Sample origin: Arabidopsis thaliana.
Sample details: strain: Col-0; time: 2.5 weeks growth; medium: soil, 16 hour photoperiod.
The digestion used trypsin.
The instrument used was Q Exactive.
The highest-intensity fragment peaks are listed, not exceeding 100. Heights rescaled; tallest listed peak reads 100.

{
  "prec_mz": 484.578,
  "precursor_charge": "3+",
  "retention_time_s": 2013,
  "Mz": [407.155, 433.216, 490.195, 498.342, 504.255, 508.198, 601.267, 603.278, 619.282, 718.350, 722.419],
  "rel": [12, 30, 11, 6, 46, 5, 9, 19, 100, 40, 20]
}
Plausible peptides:
* GGYEITIVDASNGR 90%
Formula: C61H98N18O23; Calculated monoisotopic mass: 1450.7052 Da; Explained intensity: 86%; Backbone bonds with an ion: 5 of 13; Order not shown by the fragments: G1-E4, I5-I7, S11-R14
Peak identities: 407.155: b4+; 433.216: y4+; 504.255: y5+; 601.267: y6-H2O+; 603.278: b6-H2O+; 619.282: y6+; 718.350: y7+